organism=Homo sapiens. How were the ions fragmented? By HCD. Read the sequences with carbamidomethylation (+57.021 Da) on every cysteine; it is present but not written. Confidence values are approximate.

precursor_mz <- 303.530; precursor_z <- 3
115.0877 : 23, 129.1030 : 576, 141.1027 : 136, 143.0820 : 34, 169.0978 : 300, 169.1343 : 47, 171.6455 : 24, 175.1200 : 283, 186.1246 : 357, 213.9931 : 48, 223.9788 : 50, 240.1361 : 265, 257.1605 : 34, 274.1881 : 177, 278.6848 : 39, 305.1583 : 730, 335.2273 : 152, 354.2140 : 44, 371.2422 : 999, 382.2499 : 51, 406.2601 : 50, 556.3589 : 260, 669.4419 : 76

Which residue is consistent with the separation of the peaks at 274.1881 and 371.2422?
Between the peaks lies a gap of 97.0541, matching proline (P), for which the residue mass is 97.0528.

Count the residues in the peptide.
Number of residues: 9.

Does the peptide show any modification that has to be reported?
No, there is none to report.

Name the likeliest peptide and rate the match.
PAALGKPVR
Estimated probability: 0.99

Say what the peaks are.
115.0877 → internal AA-CO
141.1027 → a2
143.0820 → internal AA
169.0978 → b2
175.1200 → y1
186.1246 → y3^2+
240.1361 → b3
257.1605 → y2-NH3
274.1881 → y2
278.6848 → y5^2+
335.2273 → y6^2+
354.2140 → y3-NH3
371.2422 → y3
382.2499 → internal GKPV
406.2601 → y8^2+
556.3589 → y5
669.4419 → y6